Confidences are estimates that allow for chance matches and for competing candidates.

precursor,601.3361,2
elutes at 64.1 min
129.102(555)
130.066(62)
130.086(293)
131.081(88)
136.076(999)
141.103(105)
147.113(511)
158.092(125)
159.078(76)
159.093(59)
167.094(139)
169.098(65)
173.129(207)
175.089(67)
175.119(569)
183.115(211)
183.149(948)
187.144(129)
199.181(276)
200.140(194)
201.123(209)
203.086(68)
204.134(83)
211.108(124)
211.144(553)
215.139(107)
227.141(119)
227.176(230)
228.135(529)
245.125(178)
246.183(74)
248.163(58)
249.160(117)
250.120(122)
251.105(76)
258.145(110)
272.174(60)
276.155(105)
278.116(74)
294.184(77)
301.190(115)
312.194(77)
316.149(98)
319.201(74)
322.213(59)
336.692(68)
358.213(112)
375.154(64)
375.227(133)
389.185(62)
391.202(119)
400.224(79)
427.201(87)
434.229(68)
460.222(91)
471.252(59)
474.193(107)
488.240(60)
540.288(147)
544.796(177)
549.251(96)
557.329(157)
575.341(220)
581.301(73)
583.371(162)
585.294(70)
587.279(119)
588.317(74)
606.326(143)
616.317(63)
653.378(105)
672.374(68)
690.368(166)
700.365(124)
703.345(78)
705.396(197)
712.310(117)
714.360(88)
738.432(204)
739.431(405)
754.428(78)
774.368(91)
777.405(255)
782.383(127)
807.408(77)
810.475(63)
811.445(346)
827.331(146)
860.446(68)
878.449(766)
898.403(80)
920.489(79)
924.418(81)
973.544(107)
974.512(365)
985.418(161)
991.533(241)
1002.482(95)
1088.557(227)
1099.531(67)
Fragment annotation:
y_1 +K	147.113
y_2 +E	276.155
y_3 +V	375.227
y_5 +SI	575.341
y_6 +N(deam)	690.368
y_7 +S	777.405
y_8 +T	878.449
y_9 +I	991.533
y_10 2+ +P	544.796
b_2 +IP	211.144
y_1-H2O	129.102
y_1-NH3	130.086
y_2-H2O	258.145
y_5-H2O	557.329
y_8-H2O	860.446
y_9-NH3	974.512
a_2	183.149
int(PIT-H2O)	294.184
int(PIT)	312.194
int(N(deam)SI)	316.149
Interpretation: IPITSN(deam)SIVEK
Confidence: very high
Could also be: -
Modified residues: deamidation on N6; Molecular formula: C53H92N12O19; Calculated mass: 1200.6602 Da; Mass error: -2.1 ppm; Explained intensity: 35%; Bonds covered: 9 of 10; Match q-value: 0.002; Protein match: Large ribosomal subunit protein uL30 (RpL7, Q5UAT4); Position in protein: 188-198; Precursor neutral mass: 1200.658 Da

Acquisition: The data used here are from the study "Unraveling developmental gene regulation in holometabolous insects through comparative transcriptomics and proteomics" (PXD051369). The sample was taken from Bombyx mori. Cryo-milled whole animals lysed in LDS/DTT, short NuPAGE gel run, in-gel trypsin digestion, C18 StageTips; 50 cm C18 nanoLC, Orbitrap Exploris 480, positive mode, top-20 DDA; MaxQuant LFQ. Conditions of this sample: material: whole animal; time: egg, freshly laid (white); stage: egg. Protein cleavage by trypsin. For these measurements the instrument was Orbitrap Exploris 480 and fragmentation was done by HCD.